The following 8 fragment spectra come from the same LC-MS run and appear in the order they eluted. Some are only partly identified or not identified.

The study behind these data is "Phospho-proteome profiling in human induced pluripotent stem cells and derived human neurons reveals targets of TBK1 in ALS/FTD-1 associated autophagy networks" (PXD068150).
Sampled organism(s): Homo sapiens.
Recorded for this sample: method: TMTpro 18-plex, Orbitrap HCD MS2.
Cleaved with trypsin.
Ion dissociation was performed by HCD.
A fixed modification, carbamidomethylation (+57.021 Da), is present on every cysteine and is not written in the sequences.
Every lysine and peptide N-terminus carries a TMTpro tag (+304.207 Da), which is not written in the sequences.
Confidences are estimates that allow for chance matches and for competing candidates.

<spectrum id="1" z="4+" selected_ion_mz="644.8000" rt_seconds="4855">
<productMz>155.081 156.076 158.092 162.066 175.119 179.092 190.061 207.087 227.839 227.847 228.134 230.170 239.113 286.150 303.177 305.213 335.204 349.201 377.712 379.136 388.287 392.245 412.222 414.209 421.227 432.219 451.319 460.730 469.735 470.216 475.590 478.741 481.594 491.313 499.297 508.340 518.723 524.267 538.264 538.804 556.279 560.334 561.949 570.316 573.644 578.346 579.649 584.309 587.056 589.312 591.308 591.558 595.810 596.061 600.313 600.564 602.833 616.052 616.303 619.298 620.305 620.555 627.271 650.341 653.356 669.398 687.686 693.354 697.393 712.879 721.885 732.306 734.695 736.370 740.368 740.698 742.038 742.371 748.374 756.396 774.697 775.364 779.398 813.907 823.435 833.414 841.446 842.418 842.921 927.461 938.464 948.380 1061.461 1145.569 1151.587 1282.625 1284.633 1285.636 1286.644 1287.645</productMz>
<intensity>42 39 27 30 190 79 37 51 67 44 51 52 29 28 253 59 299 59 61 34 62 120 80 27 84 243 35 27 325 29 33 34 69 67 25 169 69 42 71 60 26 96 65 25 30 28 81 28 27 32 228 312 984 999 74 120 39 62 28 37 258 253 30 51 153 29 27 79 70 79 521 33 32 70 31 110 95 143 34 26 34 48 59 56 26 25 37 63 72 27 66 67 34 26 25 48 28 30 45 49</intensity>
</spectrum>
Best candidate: SVSHGS(+79.97)N(+0.98)HT(+79.97)QKPDEQR [75%]; or SVS(+79.97)HGSNHT(+79.97)QKPDEQR isolated at M+1 [15%]; or other [10%]
What each peak is for the leading candidate: 158.092 y1-17, 175.119 y1, 286.150 y2-17, 303.177 y2, 305.213 cleaved tag, 349.201 b4-18^2, 377.712 b5-18^2, 392.245 b1, 414.209 y3-18, 421.227 b6-98^2, 432.219 y3, 470.216 b6^2, 478.741 b7-98^2, 491.313 b2, 518.723 b7-18^2, 538.804 y6^2, 560.334 b3-18, 578.346 b3, 602.833 y7^2, 620.305 p-98^4, 620.555 p-98^4 M+1, 627.271 y5-17, 697.393 b4-18, 712.879 y9-98^2, 841.446 b6-98

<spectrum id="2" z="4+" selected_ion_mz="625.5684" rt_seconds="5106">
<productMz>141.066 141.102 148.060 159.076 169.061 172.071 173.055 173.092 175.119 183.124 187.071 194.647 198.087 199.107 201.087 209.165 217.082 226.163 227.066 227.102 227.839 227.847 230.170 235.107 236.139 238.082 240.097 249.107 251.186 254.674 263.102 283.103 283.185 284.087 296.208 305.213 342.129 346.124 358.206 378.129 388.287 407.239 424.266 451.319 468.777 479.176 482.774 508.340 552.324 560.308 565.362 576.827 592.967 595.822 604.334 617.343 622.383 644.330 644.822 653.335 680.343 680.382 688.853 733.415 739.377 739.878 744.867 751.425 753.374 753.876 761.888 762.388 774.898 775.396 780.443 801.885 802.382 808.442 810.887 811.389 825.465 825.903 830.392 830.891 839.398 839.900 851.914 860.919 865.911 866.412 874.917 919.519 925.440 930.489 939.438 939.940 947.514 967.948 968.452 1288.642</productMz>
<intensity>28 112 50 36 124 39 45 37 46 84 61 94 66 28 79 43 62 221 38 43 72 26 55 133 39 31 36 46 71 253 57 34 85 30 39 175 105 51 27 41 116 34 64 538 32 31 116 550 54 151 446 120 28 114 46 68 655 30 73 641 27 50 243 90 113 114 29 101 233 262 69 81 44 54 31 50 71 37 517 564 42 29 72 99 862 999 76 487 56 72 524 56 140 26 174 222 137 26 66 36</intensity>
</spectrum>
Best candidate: LFGELY(+79.97)KT(+79.97)FT(+79.97)K [85%]; or other [15%]
Residues whose order the peaks leave open: L1-F2, L5-T8, F9-T10
What each peak is: 226.163 y1^2, 305.213 cleaved tag, 451.319 y1, 565.362 b2, 622.383 b3, 733.415 b4-18, 751.425 b4, 851.914 b8-18^2, 860.919 b8^2, 865.911 y7-18^2, 866.412 y7-17^2, 874.917 y7^2, 939.438 y8^2, 939.940 y8^2 M+1, 967.948 y9^2

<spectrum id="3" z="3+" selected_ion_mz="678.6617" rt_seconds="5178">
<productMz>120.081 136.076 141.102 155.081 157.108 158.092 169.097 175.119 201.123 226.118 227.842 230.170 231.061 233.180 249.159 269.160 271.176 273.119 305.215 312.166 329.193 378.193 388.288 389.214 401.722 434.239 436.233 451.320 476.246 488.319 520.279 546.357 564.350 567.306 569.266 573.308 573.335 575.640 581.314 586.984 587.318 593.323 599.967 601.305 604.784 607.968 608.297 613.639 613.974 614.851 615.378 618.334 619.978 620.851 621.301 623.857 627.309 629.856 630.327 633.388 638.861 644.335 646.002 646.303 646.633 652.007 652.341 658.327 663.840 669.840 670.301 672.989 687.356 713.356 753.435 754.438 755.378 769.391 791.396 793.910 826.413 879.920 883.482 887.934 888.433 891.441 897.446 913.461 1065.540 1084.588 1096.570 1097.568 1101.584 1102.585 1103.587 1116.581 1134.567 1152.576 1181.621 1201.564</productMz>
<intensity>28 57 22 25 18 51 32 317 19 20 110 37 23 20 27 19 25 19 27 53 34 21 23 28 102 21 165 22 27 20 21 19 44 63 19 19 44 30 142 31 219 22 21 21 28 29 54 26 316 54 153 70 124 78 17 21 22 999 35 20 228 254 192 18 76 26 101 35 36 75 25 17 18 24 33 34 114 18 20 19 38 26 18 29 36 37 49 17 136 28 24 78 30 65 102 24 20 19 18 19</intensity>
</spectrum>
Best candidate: ERPDS(+79.97)PAAAPGSGGAPGR [99%]
Residues whose order the peaks leave open: E1-D4, P6-A7, S12-A15, P16-G17
What each peak is: 157.108 y1-18, 158.092 y1-17, 175.119 y1, 226.118 APG internal, 273.119 SGGA internal, 305.215 cleaved tag, 312.166 y3-17, 329.193 y3, 378.193 y9^2, 401.722 b4^2, 436.233 b5-98^2, 520.279 b7-98^2, 569.266 b7^2, 573.335 b2-17, 601.305 y7, 604.784 b8^2, 646.002 p-98^3, 658.327 y8, 672.989 p-17^3, 755.378 y9, 826.413 y10, 897.446 y11, 1065.540 y13, 1134.567 y14-98, 1181.621 b9-98

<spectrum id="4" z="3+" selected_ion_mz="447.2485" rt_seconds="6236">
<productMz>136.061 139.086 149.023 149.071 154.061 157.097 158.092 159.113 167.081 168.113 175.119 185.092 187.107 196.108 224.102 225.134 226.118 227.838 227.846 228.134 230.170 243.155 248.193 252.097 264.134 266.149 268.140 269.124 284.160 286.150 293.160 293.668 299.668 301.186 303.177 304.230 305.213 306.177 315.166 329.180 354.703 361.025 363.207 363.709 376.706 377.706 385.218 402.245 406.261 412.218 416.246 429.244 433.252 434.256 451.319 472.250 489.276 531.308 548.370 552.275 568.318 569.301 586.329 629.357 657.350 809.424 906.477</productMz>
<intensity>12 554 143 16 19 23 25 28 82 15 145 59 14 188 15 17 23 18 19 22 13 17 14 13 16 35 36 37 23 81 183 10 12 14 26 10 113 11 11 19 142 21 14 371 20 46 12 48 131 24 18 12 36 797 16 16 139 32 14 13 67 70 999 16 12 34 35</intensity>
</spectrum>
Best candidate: EPGS(-18.01)PPSVQR [90%]
Residues whose order the peaks leave open: none
What each peak is: 139.086 S(-18.01)P-28 internal, 149.071 S(-18.01)P-18 internal, 157.097 PS-28 internal, 158.092 y1-17, 159.113 SV-28 internal, 167.081 S(-18.01)P internal, 175.119 y1, 185.092 PS internal, 187.107 SV internal, 224.102 PGS(-18.01) internal, 228.134 VQ internal, 264.134 S(-18.01)PP internal, 266.149 PSV-18 internal, 284.160 PSV internal, 286.150 y2-17, 293.668 y5^2, 303.177 y2, 305.213 cleaved tag, 315.166 SVQ internal, 376.706 y7^2, 385.218 y3-17, 402.245 y3, 406.261 a1, 412.218 PSVQ internal, 434.256 b1, 472.250 y4-17, 489.276 y4, 531.308 b2, 568.318 y5-18, 569.301 y5-17, 586.329 y5, 629.357 a4, 657.350 b4, 809.424 y8, 906.477 y9

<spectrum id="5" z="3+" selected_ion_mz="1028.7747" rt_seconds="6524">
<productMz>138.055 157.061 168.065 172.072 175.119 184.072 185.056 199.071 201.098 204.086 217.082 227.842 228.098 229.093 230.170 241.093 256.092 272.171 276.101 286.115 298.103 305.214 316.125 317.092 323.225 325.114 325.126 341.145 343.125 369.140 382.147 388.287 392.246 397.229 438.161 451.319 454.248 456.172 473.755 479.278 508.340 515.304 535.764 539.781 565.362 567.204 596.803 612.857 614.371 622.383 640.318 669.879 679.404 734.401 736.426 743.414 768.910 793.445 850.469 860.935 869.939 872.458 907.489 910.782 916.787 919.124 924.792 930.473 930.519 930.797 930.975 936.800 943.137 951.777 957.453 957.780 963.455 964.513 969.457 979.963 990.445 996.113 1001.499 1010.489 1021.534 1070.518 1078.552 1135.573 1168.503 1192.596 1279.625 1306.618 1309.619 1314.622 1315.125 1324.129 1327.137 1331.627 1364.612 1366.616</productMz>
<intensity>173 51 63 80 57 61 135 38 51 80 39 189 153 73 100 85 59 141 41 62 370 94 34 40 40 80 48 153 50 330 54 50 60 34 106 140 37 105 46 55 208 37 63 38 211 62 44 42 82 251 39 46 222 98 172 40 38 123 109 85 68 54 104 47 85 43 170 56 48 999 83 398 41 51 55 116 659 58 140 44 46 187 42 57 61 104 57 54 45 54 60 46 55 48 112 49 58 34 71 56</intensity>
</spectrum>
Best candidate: SSPSKENES(+79.97)S(+79.97)DS(+79.97)EEEVSRPR [98%]
Residues whose order the peaks leave open: P3-E6, S9-D11, S17-R18
What each peak is: 175.119 y1, 272.171 y2, 305.214 cleaved tag, 392.246 b1, 479.278 b2, 515.304 y4, 535.764 y9-98^2, 612.857 b6^2, 614.371 y5, 669.879 b7^2, 734.401 b8^2, 743.414 y6, 768.910 b9-98^2, 872.458 y7, 996.113 p-98^3, 1001.499 y8, 1070.518 y9-98, 1168.503 y9

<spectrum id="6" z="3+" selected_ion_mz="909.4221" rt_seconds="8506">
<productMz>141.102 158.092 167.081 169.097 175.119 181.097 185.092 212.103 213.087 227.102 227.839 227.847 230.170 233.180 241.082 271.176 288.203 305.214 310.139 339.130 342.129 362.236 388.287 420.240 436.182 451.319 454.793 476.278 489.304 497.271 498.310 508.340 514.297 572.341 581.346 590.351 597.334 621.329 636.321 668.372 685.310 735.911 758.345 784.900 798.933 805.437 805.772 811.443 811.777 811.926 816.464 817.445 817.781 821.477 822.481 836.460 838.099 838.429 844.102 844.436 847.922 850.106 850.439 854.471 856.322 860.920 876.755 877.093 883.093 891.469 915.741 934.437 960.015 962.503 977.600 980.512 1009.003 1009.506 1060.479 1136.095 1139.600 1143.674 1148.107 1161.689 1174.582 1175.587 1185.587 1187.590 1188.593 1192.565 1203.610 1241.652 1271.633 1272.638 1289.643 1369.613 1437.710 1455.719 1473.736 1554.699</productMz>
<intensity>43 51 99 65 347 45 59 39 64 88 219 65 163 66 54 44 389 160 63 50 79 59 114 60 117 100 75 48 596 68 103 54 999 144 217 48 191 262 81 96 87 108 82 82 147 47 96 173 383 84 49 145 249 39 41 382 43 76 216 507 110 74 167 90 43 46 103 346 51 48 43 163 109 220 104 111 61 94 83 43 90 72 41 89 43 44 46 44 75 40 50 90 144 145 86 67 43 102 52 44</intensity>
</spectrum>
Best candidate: GNKS(+79.97)PSPPDGS(+79.97)PAAT(+79.97)PEIR [75%]; or GNKSPS(+79.97)PPDGS(+79.97)PAAT(+79.97)PEIR [20%]
Localization is not certain.
What each peak is for the leading candidate: 141.102 PA-28 internal, 158.092 y1-17, 167.081 PS-18 internal, 169.097 PA internal, 175.119 y1, 185.092 PS internal, 213.087 PD internal, 227.102 PE internal, 271.176 y2-17, 288.203 y2, 305.214 cleaved tag, 310.139 PPD internal, 362.236 b1, 454.793 b3^2, 476.278 b2, 489.304 b4-98^2, 497.271 y4-17, 514.297 y4, 581.346 b6-98^2, 597.334 y5-98, 621.329 b6-18^2, 668.372 y6-98, 685.310 y13-98^2, 735.911 b9-98^2, 784.900 b9^2, 836.460 y8-98, 847.922 b11-98^2, 876.755 p-98^3, 934.437 y8, 977.600 b4-98, 1060.479 y10-98, 1161.689 b6-98, 1241.652 b6-18, 1369.613 y13-98

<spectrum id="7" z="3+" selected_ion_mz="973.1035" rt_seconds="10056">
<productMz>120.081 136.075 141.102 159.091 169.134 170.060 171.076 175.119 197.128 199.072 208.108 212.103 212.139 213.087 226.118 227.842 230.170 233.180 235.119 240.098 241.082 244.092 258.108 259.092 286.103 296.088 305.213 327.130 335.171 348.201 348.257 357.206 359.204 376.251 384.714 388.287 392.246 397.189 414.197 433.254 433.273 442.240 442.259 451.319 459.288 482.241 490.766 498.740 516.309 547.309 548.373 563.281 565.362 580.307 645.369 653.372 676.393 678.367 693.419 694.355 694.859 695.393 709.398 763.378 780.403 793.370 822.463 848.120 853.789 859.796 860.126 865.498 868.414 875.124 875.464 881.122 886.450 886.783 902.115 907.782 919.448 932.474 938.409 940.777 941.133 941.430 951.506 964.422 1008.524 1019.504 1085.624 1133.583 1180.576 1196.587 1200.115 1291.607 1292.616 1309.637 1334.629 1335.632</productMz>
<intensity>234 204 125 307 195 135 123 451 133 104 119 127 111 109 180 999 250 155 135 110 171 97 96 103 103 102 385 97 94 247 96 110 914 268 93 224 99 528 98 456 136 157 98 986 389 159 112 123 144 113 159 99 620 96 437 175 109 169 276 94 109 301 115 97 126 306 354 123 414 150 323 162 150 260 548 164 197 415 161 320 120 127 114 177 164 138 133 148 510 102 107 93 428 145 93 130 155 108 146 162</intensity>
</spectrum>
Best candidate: AGM(+15.99)SSNQSIS(+79.97)S(+79.97)PVLDAVPRT(+79.97)PSR [35%]; or AGM(+15.99)SSNQS(+79.97)ISS(+79.97)PVLDAVPRT(+79.97)PSR [35%]; or AGM(+15.99)SSNQS(+79.97)IS(+79.97)SPVLDAVPRT(+79.97)PSR [5%]; or AGM(+15.99)S(+79.97)SNQSISS(+79.97)PVLDAVPRT(+79.97)PSR [5%]; or other [20%]
Localization is not certain.
What each peak is for the leading candidate: 175.119 y1, 305.213 cleaved tag, 348.201 y6-98^2, 348.257 a1, 359.204 y3, 376.251 b1, 397.189 y6^2, 433.254 y8-98^2, 433.273 b2, 442.240 y4-98, 482.241 y8^2, 490.766 y9-98^2, 516.309 b3-64, 547.309 y10-98^2, 580.307 b3, 645.369 y12-98^2, 694.355 y12^2, 694.859 y12^2 M+1, 695.393 y6-98, 793.370 y6, 865.498 y8-98, 868.414 b6, 932.474 b7-64, 1019.504 b8-64, 1196.587 b9

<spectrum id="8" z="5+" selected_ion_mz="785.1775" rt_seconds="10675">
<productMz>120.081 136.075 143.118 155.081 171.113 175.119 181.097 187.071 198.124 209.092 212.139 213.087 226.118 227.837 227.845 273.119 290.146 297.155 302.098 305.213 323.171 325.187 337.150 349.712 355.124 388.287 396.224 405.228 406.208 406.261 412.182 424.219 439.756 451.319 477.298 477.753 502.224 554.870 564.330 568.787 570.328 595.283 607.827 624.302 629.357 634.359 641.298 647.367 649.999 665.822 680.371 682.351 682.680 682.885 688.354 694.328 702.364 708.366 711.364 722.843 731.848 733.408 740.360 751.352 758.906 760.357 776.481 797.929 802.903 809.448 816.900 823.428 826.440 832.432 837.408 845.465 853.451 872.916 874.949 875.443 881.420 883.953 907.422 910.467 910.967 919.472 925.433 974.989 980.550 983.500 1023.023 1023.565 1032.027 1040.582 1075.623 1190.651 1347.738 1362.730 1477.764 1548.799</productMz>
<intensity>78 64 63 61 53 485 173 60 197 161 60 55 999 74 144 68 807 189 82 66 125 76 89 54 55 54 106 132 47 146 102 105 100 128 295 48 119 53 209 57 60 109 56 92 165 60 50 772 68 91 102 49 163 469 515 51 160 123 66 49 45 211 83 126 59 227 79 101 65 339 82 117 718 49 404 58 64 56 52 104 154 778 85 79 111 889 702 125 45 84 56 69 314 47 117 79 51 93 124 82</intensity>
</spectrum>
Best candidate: TAST(+79.97)PT(+79.97)PPQTGGGLEPQAN(+0.98)GETPQVAVIVRPDDR [90%]
Residues whose order the peaks leave open: T4-E15, A26-R30, P31-D32
What each peak is: 143.118 GL-28 internal, 171.113 GL internal, 175.119 y1, 187.071 AN(+0.98) internal, 198.124 PQ-28 internal, 213.087 PD internal, 226.118 PQ internal, 273.119 y2-17, 290.146 y2, 297.155 PQA internal, 302.098 N(+0.98)GE internal, 305.213 cleaved tag, 323.171 PPQ internal, 325.187 PQV internal, 396.224 PQVA internal, 406.261 b1, 412.182 PQAN(+0.98) internal, 424.219 PPQT internal, 477.298 b2, 502.224 y4, 564.330 b3, 570.328 y10^2, 634.359 y11^2, 641.298 y5-17, 647.367 b4-98, 682.885 y12^2, 688.354 y19^3, 733.408 y13^2, 740.360 y6-17, 797.929 y14^2, 826.440 y15^2, 853.451 y7-17, 874.949 y16-18^2, 875.443 y16-17^2, 883.953 y16^2, 910.467 y17-18^2, 910.967 y17-17^2, 919.472 y17^2, 925.433 b6-98, 974.989 y18-17^2, 983.500 y18^2, 1023.023 y19-18^2, 1023.565 y9-17, 1032.027 y19^2, 1040.582 y9, 1347.738 y12-17